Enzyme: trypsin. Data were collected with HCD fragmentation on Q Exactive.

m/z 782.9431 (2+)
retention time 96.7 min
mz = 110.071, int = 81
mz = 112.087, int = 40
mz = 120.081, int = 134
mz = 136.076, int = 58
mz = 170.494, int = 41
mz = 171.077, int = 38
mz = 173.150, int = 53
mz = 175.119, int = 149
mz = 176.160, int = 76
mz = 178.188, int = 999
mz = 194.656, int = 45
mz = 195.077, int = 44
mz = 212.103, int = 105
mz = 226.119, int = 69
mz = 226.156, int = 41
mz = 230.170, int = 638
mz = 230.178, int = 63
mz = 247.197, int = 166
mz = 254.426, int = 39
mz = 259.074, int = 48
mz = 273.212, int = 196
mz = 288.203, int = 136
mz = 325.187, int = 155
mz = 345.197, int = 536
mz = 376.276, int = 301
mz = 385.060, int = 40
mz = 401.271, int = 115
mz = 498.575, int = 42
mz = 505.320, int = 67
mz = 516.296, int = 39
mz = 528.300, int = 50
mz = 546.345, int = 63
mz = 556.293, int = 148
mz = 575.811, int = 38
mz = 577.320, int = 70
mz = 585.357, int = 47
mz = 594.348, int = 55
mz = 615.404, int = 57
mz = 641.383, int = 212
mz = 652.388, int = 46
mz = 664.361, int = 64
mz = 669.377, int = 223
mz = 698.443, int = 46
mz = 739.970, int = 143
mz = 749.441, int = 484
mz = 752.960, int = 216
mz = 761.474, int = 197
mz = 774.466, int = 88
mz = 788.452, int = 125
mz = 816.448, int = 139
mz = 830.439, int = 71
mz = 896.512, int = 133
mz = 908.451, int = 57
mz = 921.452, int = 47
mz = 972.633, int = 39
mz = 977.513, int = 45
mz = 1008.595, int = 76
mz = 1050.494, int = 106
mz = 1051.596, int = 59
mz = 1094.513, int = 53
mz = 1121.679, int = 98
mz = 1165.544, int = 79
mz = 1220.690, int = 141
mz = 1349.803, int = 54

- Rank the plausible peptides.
  [+229.1629]-DPNLFPFEK[+229.1629]
Estimated probability: 99%

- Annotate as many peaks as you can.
  y1 (376.28), y2 (505.32), y3 (652.39), y4 (749.44), y5 (896.51), y8 (1220.69), b1 (345.20), b3 (556.29), b4 (669.38), b5 (816.45), a3 (528.30), a4 (641.38), a5 (788.45), int PNL (325.19), F immonium (120.08), cleaved tag (230.17)

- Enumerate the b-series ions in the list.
  b1, b3, b4 and b5.

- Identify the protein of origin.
  Large ribosomal subunit protein mL40 (MRPL40, Q9NQ50), residues 165 to 173.

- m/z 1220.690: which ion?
  m/z 1220.690 is due to y8, that is, the last 8 residues (PNLFPFEK), charge 1+.